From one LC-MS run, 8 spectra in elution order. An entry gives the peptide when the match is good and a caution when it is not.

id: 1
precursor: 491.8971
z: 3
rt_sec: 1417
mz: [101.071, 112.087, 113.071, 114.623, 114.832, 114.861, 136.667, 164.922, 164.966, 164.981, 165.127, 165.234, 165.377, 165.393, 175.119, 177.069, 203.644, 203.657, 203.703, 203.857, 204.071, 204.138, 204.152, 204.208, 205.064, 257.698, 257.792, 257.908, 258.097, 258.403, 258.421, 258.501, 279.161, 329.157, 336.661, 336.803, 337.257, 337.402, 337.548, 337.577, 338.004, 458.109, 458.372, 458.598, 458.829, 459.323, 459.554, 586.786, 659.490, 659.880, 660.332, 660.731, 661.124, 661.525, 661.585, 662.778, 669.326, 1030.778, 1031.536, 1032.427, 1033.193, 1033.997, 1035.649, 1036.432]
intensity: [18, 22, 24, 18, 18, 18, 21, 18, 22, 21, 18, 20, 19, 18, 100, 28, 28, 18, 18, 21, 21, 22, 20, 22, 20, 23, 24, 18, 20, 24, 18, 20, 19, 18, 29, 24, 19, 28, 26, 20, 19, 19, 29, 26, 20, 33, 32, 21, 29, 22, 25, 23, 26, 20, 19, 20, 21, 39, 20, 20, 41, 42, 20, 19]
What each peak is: none
Top candidate: not identified

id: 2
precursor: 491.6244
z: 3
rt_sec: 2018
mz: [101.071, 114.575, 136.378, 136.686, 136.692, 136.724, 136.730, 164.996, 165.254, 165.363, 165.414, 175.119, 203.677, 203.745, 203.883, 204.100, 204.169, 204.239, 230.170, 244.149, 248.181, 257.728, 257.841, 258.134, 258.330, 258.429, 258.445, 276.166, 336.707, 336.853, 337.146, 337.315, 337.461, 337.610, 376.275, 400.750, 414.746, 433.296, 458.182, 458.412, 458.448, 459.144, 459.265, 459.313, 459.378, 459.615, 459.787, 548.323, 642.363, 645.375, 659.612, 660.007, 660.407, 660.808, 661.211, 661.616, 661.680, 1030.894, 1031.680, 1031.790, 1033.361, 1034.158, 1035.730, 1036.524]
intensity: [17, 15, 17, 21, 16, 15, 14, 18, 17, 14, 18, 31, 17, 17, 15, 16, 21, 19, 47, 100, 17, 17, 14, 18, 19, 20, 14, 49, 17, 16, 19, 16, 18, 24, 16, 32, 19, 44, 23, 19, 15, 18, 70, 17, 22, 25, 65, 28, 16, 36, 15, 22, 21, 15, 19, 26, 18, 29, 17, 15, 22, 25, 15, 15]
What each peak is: 376.275 is y1 +K[TMT6plex], 433.296 is y2 +G, 548.323 is y3 +D, 645.375 is y4 +P, 414.746 is b6++, 101.071 is immonium Q, 230.170 is tag ion
Top candidate: [TMT6plex]-RAAATQPDGK[TMT6plex] (confidence 0.65); something unlisted (confidence 0.35)

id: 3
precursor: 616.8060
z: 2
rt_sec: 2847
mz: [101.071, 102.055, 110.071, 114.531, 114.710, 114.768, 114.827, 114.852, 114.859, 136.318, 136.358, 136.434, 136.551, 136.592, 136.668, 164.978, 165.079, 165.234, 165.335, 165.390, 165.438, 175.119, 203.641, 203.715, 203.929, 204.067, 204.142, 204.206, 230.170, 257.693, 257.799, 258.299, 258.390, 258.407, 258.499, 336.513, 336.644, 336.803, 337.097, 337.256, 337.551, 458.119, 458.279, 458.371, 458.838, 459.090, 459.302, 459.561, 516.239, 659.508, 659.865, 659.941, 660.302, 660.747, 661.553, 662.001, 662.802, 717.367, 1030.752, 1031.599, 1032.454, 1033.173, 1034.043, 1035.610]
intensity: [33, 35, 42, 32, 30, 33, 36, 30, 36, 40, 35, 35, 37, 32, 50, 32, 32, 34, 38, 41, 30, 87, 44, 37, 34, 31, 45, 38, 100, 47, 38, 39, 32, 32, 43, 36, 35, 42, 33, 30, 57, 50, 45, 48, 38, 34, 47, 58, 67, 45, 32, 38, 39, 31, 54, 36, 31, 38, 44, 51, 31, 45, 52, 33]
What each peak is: none
Top candidate: unknown

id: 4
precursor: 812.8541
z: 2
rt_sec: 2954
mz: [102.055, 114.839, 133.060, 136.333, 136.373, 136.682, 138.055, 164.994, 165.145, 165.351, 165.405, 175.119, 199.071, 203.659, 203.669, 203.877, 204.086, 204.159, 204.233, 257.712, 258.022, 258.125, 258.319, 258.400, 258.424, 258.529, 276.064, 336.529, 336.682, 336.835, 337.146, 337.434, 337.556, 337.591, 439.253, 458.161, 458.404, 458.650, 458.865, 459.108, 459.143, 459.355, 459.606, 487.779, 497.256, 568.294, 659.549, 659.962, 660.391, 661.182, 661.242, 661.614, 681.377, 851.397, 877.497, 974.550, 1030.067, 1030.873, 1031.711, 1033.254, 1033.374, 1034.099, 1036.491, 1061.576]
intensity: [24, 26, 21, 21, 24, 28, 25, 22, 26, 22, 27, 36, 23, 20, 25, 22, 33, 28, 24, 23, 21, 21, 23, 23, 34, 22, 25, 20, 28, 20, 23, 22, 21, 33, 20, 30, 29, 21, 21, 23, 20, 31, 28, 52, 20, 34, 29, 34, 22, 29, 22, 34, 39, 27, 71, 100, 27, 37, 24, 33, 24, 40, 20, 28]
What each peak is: none
Top candidate: unidentified

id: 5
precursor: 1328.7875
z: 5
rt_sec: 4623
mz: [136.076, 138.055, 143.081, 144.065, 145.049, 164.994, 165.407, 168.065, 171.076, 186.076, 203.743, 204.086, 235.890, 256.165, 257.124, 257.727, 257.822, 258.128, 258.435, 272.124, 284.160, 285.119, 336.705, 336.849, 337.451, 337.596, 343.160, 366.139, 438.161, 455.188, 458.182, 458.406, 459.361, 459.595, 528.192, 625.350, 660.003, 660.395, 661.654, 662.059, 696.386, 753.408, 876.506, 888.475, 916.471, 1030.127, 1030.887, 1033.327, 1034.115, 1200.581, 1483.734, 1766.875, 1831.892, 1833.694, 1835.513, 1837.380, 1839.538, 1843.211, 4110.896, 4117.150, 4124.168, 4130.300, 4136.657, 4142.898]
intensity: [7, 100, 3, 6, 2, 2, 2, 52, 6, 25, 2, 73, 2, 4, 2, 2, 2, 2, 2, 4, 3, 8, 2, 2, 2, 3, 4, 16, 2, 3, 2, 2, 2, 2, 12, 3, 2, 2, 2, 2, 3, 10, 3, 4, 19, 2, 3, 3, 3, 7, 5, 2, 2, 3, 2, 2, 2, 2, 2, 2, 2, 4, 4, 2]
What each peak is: none
Top candidate: no confident match

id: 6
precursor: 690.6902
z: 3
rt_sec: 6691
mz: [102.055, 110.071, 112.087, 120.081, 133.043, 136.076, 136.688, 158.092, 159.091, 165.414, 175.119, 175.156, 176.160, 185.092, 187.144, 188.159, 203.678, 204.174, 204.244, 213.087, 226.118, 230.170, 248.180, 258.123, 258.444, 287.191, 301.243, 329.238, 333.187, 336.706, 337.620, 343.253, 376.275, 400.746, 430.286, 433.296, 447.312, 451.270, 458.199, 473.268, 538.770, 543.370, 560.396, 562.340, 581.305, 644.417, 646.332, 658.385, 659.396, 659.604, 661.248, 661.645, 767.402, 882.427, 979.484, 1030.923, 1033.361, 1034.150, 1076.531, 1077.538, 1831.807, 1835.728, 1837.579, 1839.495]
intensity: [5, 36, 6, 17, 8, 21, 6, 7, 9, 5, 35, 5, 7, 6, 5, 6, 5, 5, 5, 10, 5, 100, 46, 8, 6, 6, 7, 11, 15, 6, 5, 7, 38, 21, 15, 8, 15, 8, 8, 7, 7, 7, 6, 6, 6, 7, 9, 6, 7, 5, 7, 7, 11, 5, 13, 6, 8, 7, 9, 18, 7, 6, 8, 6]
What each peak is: none
Top candidate: no peptide assigned

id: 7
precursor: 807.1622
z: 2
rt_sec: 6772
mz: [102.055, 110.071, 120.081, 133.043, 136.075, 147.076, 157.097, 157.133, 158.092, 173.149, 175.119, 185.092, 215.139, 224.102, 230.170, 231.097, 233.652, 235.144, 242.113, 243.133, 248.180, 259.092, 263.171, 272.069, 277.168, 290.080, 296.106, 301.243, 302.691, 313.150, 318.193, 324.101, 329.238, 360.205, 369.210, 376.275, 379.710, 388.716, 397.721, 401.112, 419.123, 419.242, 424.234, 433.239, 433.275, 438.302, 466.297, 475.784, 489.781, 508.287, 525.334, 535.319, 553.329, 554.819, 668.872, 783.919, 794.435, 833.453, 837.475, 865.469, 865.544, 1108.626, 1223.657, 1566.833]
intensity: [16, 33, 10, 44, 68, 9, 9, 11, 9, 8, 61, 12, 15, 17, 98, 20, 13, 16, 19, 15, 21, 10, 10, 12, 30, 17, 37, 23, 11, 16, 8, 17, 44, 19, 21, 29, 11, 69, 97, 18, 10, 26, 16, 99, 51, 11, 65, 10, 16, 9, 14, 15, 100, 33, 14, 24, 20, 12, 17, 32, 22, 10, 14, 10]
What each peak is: none
Top candidate: unidentified
Some peaks fit a peptide that may have been co-isolated: [TMT6plex]-VHSPSGALEEC[Carbamidomethyl]YVTEIDQDK[TMT6plex]YAVR, 4+, precursor 806.91. Ions: 175.119 is y1, 466.297 is b2, 508.287 is y4, 553.329 is b3, 794.435 is b6, 865.469 is b7, 865.544 is y5, 1108.626 is y7, 1223.657 is y8, 1566.833 is y11

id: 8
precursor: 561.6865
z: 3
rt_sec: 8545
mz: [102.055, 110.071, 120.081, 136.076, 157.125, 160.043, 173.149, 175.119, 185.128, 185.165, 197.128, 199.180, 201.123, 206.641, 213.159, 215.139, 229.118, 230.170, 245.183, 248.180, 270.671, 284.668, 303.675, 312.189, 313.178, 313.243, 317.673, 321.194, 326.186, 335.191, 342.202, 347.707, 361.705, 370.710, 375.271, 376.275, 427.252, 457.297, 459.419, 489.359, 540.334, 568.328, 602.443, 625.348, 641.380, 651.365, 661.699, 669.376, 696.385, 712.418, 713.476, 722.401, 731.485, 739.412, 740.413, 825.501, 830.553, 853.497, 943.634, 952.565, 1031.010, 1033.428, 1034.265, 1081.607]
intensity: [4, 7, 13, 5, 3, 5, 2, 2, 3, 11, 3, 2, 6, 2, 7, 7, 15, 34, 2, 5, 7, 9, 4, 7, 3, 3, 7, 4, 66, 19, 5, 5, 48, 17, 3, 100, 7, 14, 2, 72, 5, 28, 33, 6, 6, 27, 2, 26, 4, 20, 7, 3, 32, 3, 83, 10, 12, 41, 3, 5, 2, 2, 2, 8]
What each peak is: 376.275 is y1 +K[TMT6plex], 489.359 is y2 +I, 245.183 is y2++, 602.443 is y3 +L, 731.485 is y4 +E, 943.634 is y6 +VL, 740.413 is b5, 952.565 is b7 +VL, 1081.607 is b8 +E, 713.476 is y4-H2O, 625.348 is b4-H2O, 722.401 is b5-H2O, 712.418 is a5, 342.202 is VLE internal, 102.055 is immonium E, 230.170 is tag ion
Top candidate: [TMT6plex]-DAQVPVLELIK[TMT6plex] (confidence 0.25); something unlisted (confidence 0.75)

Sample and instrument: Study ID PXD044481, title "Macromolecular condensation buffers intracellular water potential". The biological source of the sample is Mus musculus. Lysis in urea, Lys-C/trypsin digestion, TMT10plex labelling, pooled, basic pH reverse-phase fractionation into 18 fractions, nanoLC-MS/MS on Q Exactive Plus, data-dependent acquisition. Sample details: material: primary lung fibroblasts; tmt channels: control, hypoosmotic, hyperosmotic, low temperature, high temperature (duplicates) mixed in one run. Cleavage enzyme: trypsin. Precursor fragmentation: HCD.